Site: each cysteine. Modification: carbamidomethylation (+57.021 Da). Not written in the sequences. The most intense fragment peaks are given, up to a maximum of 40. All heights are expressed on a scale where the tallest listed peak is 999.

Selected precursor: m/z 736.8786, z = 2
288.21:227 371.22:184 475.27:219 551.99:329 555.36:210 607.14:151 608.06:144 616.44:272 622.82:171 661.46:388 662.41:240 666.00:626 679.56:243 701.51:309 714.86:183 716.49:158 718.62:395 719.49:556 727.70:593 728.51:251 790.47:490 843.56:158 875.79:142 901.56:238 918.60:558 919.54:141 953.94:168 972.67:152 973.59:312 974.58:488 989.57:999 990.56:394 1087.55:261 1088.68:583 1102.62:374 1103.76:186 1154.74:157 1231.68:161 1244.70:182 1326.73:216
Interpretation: AAVELAQEWRGDK
Confidence: 99%
Modified residues: none; Molecular formula: C64H101N19O21; Calculated mass: 1471.7419 Da; Precursor error: +0.5 ppm; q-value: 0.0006; Protein: ATP-dependent protease subunit HslV (hslV, A6QGF3); Position in protein: 83-95
Peak labels: [(989.57, "y8"), (666.00, "y11++"), (727.70, "prec-H2O++"), (918.60, "y7"), (790.47, "y6"), (990.56, "y8 isotope"), (661.46, "y5"), (1102.62, "y9"), (551.99, "y9++"), (701.51, "y12++"), (616.44, "y10++"), (901.56, "y7-NH3"), (475.27, "y4"), (1326.73, "b12"), (555.36, "b6"), (1103.76, "y9 isotope"), (371.22, "b4"), (1231.68, "y10"), (1154.74, "b10"), (919.54, "y7 isotope")]

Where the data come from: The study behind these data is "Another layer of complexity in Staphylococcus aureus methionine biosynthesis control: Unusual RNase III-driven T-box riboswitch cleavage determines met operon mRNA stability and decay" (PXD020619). The biological source of the sample is Staphylococcus aureus subsp. aureus str. Newman. The sample: strain: Newman; material: cells; medium: chemically defined medium without methionine; treatment: methionine addition after methionine deprivation; dose: 10 mM methionine. Digested with trypsin. Fragment tolerance: 0.5 m/z.